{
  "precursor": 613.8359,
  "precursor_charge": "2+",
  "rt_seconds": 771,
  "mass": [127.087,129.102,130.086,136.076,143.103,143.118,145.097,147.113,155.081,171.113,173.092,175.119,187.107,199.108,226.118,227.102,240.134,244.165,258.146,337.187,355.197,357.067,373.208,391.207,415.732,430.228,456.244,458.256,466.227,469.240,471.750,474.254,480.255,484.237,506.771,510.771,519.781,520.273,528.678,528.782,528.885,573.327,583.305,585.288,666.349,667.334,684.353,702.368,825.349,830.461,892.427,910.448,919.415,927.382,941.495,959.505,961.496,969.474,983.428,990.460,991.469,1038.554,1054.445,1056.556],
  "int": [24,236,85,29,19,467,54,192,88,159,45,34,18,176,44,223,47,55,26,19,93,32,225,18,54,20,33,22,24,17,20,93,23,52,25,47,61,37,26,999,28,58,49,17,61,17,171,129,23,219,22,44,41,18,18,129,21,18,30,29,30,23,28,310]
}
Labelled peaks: 147.113 -> y1; 373.208 -> y3; 474.254 -> y4; 573.327 -> y5; 702.368 -> y6; 830.461 -> y7; 415.732 -> y7(2+); 959.505 -> y8; 480.255 -> y8(2+); 1056.556 -> y9; 528.782 -> y9(2+); 171.113 -> b2; 129.102 -> y1-H2O; 130.086 -> y1-NH3; 258.146 -> y2-H2O; 355.197 -> y3-H2O; 456.244 -> y4-H2O; 684.353 -> y6-H2O; 941.495 -> y8-H2O; 1038.554 -> y9-H2O; 519.781 -> y9-H2O(2+); 520.273 -> y9-NH3(2+); 143.118 -> a2; 199.108 -> int TP; 227.102 -> int PE; 484.237 -> int PEKE; 583.305 -> int PEKEV
Shortlist: {"AVPEKEVTPEK": "very strong, 99%"}
PTMs: none | Calculated monoisotopic mass: 1225.6554 Da | Matched intensity: 79% | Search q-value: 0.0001 | Measured neutral mass: 1225.657 Da

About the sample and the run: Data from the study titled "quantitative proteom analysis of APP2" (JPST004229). Species sampled: Arabidopsis thaliana. Proteins were subjected to digestion with trypsin. The instrument in this experiment was Orbitrap Exploris 480; ions were fragmented by HCD.